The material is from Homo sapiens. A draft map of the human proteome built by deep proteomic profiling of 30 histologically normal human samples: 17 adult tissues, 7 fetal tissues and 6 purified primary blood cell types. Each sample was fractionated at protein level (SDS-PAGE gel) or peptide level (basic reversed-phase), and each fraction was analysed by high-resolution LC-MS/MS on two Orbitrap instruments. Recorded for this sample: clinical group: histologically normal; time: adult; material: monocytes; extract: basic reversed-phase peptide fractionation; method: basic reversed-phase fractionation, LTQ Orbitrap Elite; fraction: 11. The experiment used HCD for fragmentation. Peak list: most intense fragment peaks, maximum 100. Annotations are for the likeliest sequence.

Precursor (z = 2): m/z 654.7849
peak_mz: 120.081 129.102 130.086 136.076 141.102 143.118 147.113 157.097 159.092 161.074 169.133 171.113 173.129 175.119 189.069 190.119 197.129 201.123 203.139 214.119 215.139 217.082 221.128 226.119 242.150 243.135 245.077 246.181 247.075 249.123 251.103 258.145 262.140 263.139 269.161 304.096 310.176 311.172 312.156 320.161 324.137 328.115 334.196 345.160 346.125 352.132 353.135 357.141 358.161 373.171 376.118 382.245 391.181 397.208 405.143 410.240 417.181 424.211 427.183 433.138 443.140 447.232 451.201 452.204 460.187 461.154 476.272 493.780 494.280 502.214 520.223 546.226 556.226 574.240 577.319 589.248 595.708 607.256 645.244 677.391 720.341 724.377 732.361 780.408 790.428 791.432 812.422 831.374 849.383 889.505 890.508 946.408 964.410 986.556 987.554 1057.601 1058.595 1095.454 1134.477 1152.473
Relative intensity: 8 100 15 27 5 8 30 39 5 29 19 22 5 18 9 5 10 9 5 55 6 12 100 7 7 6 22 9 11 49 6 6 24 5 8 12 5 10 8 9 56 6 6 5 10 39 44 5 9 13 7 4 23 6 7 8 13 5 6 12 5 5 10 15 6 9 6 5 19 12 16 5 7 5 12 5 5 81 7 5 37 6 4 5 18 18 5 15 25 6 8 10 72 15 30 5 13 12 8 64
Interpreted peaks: 147.11 y1, 262.14 y2, 391.18 y3, 520.22 y4, 607.26 y5, 720.34 y6, 849.38 y7, 964.41 y8, 1095.45 y9, 1152.47 y10, 157.10 b1, 214.12 b2, 345.16 b3, 460.19 b4, 130.09 y1-17, 373.17 y3-18, 502.21 y4-18, 589.25 y5-18, 831.37 y7-18, 946.41 y8-18, 129.10 a1, 161.07 GM-28 internal, 173.13 LS-28 internal, 189.07 GM internal, 201.12 LS internal, 215.14 EL-28 internal, 217.08 SE internal, 243.14 EL internal, 245.08 DE internal, 247.08 MD internal, 304.10 GMD internal, 328.12 SEE-18 internal, 346.13 SEE internal, 358.16 DEL internal, 376.12 MDE internal, 433.14 GMDE internal, 461.15 SEED internal
Leading candidate: [Carbamyl]-LGMDELSEEDK
ID confidence: 99%
Elemental formula: C52H85N13O24S; Calculated monoisotopic mass: 1307.5551 Da; Precursor error: +0.1 ppm; Bonds covered: 10 of 10; Observed mass: 1307.555 Da; Order taken from the database: none